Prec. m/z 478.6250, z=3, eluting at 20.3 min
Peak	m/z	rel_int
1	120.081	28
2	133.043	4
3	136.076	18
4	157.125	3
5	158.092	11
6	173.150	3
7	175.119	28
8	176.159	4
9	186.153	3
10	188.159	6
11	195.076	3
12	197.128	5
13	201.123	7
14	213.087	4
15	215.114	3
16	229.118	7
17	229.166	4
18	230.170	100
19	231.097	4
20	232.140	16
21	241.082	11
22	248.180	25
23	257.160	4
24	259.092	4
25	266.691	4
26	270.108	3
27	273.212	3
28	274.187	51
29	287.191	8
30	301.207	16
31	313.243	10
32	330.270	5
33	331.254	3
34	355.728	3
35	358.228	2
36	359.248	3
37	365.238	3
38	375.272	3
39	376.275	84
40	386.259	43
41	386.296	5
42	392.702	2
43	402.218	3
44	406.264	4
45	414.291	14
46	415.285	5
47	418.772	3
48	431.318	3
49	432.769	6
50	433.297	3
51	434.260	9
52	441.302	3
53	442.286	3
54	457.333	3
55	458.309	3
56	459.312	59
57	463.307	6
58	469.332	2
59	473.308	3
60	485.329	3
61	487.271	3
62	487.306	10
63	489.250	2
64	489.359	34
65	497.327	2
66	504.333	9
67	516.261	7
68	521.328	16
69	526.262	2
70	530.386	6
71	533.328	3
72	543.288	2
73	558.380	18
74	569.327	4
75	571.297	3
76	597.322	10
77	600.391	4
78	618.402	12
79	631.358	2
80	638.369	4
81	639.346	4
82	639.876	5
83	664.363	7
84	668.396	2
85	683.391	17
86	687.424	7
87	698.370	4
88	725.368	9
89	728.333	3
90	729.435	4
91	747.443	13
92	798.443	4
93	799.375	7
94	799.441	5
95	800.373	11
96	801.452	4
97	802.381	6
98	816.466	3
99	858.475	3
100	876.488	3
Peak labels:
ion	m/z
y(1)	376.275
y(2)	489.359
y(3)	618.402
y(4)	747.443
y(5)	876.488
b(2)	459.312
b(3)	558.380
b(4)	687.424
b(5)	816.466
y(1)-NH3	359.248
y(3)-H2O	600.391
y(4)-H2O	729.435
y(5)-H2O	858.475
b(2)-H2O	441.302
b(2)-NH3	442.286
b(5)-NH3	799.441
a(2)	431.318
a(3)	530.386
tag ion	230.170
Peptide: TK[TMT6plex]VEEELK[TMT6plex], probability 99%
Modified residues: a TMT 6/10/11-plex tag on K2 and a TMT 6/10/11-plex tag on K8
Formula: C58[13C]8H114N12[15N]2O20
Intensity explained: 38%
Cleavages seen: 6 of 7
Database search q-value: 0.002
From protein: 14-3-3zeta (A0A977THL2)
Order taken from the database: T1-K2

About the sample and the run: The sample under study is from Haliotis discus hannai. Sample details: run type: fraction series; material: cerebral ganglion; time of day: 00:00 (group D) and 12:00 (group L) mixed in TMT set. Digested with trypsin. The measurements used LTQ FT as the mass spectrometer and HCD for fragmentation.